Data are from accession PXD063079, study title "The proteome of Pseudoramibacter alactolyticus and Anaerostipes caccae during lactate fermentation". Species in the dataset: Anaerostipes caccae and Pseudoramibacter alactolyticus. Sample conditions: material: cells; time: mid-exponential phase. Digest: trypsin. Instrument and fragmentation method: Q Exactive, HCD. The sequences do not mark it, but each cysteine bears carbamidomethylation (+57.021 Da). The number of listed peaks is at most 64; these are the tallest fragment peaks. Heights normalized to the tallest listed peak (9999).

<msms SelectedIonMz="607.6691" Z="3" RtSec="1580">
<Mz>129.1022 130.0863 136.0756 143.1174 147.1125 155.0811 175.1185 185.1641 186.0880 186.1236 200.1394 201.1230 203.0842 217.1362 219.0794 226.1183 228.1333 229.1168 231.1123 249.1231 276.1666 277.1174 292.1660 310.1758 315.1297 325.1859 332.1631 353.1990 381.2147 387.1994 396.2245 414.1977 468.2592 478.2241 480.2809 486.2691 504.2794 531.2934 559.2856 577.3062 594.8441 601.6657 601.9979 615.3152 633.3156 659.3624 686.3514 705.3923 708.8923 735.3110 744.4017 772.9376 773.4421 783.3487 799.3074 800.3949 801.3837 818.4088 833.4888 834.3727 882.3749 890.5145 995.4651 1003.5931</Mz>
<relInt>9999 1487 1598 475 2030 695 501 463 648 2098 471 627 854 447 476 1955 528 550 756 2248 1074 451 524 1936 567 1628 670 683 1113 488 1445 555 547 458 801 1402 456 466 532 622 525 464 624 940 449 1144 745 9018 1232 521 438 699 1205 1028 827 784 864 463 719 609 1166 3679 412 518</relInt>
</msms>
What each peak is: 147.1125 (y1 +K), 310.1758 (y2 +Y), 381.2147 (y3 +A), 480.2809 (y4 +V), 705.3923 (y6 +PQ), 353.1990 (y6 2+), 833.4888 (y7 +K), 890.5145 (y8 +G), 1003.5931 (y9 +I), 594.8441 (y11 2+ +AN), 659.3624 (y12 2+ +E), 708.8923 (y13 2+ +V), 772.9376 (y14 2+ +K), 277.1174 (b2 +EF), 504.2794 (b4 +KV), 633.3156 (b5 +E), 818.4088 (b7 +AN), 129.1022 (y1-H2O), 130.0863 (y1-NH3), 292.1660 (y2-H2O), 387.1994 (b3-H2O), 486.2691 (b4-H2O), 615.3152 (b5-H2O), 686.3514 (b6-H2O), 800.3949 (b7-H2O), 801.3837 (b7-NH3), 249.1231 (a2), 601.6657 (parent-H2O 3+), 601.9979 (parent-NH3 3+), 186.0880 (internal AN), 186.1236 (internal GK), 200.1394 (internal NI-CO), 201.1230 (internal VE-CO), 226.1183 (internal PQ), 228.1333 (internal NI), 229.1168 (internal VE), 315.1297 (internal EAN), 325.1859 (internal PQV), 396.2245 (internal PQVA), 414.1977 (internal VEAN), 559.2856 (internal PQVAY), 136.0756 (immonium Y), 773.4421 (y14 2+ isotope)
Candidate peptides: {"EFKVEANIGKPQVAYK": 0.99}
Chemical formula: C84H133N21O24
Mass error: +1.2 ppm
Share of listed intensity explained: 82%
Bond coverage: 12 of 15
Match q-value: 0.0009
Source protein: Elongation factor G (fusA, E6MHN5)
Residues: 467-482
Protein's organism: Pseudoramibacter alactolyticus
Measured neutral mass: 1819.985 Da
Residues the ladder does not order: E1-F2, A6-N7, P11-Q12